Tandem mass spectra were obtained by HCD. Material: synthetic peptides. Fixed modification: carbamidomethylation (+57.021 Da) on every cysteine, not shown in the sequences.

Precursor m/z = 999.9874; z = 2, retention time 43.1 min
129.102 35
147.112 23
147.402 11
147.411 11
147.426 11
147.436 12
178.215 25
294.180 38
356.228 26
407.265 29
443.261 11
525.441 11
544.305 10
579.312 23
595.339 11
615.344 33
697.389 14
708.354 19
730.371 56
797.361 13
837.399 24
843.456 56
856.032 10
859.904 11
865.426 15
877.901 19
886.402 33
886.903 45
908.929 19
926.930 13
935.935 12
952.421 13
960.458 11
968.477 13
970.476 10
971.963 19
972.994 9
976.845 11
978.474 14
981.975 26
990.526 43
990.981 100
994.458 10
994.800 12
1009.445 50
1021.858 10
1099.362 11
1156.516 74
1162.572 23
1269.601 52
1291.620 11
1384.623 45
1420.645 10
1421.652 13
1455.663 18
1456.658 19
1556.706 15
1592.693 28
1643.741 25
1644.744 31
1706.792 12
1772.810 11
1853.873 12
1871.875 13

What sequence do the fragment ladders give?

Precursor m/z 999.9874, charge 2+, neutral mass 1997.960 Da.

From a start of water plus a proton (19.018), the y ions read from the C-terminal end:
y1 147.112: +128.094 = K
y2 294.180: +147.068 = F
y3 407.265: +113.085 = L/I
y5 579.312: +172.047 = maybe D + G; order not shown
y6 708.354: +129.042 = E
y7 837.399: +129.045 = E
y8 952.421: +115.022 = D
y9 1009.445: +57.024 = G
y10 1156.516: +147.071 = F
y11 1269.601: +113.085 = L/I
y12 1384.623: +115.022 = D
y13 1455.663: +71.040 = A
y14 1556.706: +101.043 = T
y15 1643.741: +87.035 = S
MH+ exceeds the last y ion by 355.23, corresponding to a gap, not read here

b series from the N-terminal end, starting value H+ (1.007):
b ion 356.228: +355.221 = a gap, not read here
b ion 443.261: +87.033 = S
b ion 544.305: +101.044 = T
b ion 615.344: +71.039 = A
b ion 730.371: +115.027 = D
b ion 843.456: +113.085 = L/I
b ion 990.526: +147.070 = F
b ion 1162.572: +172.046 = maybe D + G; order not shown
b ion 1291.620: +129.048 = E
b ion 1420.645: +129.025 = E
b ion 1592.693: +172.048 = maybe D + G; order not shown
Remainder from the last b ion to MH+ minus water: 388.26 = a gap, not read here

Partial sequence: (355.221 Da)STADLFGDEE(172.048 Da)LFK. Mass does not tell L from I, so L stands for either.

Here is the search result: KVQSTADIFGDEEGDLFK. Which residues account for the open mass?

- KVQ: calculated 355.222, observed 355.221
- GD: calculated 172.048, observed 172.048
Peptide mass: 1997.958 Da (calculated).

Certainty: very high, 99%
Explained peaks: 147.112 [y1]; 294.180 [y2]; 407.265 [y3]; 579.312 [y5]; 708.354 [y6]; 837.399 [y7]; 952.421 [y8]; 1009.445 [y9]; 1156.516 [y10]; 1269.601 [y11]; 1384.623 [y12]; 1455.663 [y13]; 1556.706 [y14]; 1643.741 [y15]; 886.402 [y16^2+]; 935.935 [y17^2+]; 356.228 [b3]; 443.261 [b4]; 544.305 [b5]; 615.344 [b6]; 730.371 [b7]; 843.456 [b8]; 990.526 [b9]; 1162.572 [b11]; 1291.620 [b12]; 1420.645 [b13]; 1592.693 [b15]; 926.930 [b17^2+]; 129.102 [y1-18]; 990.981 [precursor-18^2+]; 886.903 [y16^2+ isotope]; 1421.652 [b13 isotope]; 1456.658 [y13 isotope]; 1644.744 [y15 isotope]